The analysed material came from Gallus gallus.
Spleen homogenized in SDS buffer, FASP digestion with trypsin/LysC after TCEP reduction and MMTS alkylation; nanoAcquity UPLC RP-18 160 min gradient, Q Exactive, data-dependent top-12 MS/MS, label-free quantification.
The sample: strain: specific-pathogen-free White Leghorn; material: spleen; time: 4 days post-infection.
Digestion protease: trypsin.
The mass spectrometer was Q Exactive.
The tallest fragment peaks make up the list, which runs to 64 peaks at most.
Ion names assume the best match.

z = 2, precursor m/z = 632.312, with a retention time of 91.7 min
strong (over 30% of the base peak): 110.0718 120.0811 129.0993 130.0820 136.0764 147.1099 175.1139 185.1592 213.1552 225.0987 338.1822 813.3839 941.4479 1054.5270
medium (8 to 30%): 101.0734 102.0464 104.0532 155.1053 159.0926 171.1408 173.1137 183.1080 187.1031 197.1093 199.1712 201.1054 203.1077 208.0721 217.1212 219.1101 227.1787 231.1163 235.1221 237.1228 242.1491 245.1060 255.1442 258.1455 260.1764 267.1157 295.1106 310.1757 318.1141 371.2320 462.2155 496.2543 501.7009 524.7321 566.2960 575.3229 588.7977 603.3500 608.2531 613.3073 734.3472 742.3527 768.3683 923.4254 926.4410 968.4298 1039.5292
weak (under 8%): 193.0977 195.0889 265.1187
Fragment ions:
y1 +K 147.1099
y2 +Y 310.1757
y3 +W 496.2543
y7 926.4410
y8 +L 1039.5292
y9^2 +H 588.7977
b2 +SH 225.0987
b3 +L 338.1822
b5 +ID 566.2960
b7 +MA 768.3683
int(DMA) 318.1141
imm M 104.0532
imm H 110.0718
imm Y 136.0764
imm W 159.0926
Possible sequences:
#1 SHLIDMAWYK [confident, 99%]
Modifications: none
Matched intensity: 34%
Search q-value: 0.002
Observed mass: 1262.609 Da
Cleavage: one end was not made by the enzyme
Residues the ladder does not order: I4-D5, M6-A7